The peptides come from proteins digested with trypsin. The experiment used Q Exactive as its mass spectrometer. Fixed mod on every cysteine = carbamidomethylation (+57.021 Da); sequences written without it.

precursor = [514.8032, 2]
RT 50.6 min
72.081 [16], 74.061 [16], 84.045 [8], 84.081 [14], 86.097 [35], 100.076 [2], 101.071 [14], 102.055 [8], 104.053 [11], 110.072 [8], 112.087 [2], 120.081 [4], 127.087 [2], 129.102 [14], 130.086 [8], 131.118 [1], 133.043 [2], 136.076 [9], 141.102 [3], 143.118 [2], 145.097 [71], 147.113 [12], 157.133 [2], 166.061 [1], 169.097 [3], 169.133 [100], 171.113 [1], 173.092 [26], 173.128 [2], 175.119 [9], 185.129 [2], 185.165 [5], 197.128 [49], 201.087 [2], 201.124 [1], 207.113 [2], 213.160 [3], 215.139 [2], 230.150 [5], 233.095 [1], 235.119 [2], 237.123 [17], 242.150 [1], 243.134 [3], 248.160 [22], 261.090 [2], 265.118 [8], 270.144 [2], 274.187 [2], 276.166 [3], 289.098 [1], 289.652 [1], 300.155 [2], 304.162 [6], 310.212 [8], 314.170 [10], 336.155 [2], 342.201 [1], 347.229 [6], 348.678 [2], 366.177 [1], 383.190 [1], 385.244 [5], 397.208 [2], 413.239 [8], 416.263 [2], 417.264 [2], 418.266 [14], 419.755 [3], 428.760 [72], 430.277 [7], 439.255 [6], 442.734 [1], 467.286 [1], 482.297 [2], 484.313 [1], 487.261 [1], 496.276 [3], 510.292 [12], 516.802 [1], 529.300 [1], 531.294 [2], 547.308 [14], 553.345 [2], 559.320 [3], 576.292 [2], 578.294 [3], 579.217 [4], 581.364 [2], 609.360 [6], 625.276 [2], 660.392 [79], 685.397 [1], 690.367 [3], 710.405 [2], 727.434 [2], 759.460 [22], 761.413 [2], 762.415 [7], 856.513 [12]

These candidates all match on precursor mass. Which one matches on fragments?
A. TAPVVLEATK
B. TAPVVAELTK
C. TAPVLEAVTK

Option: C; peptide: TAPVLEAVTK. b and y ions matched to peaks: 10 for A, 8 for B and 12 for C.

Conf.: 0.99
What each peak is: 72.081: imm. V | 74.061: a1 | 84.045: imm. E-H2O | 84.081: imm. K-NH3 | 86.097: imm. L/I | 102.055: imm. E | 129.102: y1-H2O | 130.086: y1-NH3 | 141.102: int. AP-CO | 143.118: int. AV-CO | 145.097: a2 | 147.113: y1 | 169.097: int. AP | 169.133: int. PV-CO | 171.113: int. AV | 173.092: b2 | 173.128: int. VT-CO | 185.165: int. VL-CO | 197.128: int. PV | 201.087: int. EA | 201.124: int. VT | 213.160: int. VL | 215.139: int. LE-CO | 230.150: y2-H2O | 242.150: a3 | 243.134: int. LE | 248.160: y2 | 270.144: b3 | 300.155: int. EAV | 310.212: int. PVL | 314.170: int. LEA | 342.201: int. VLE | 347.229: y3 | 413.239: int. VLEA | 418.266: y4 | 419.755: y8-H2O++ | 428.760: y8++ | 439.255: int. PVLE | 482.297: b5 | 510.292: int. PVLEA | 529.300: y5-H2O | 547.308: y5 | 609.360: int. PVLEAV | 660.392: y6 | 759.460: y7 | 856.513: y8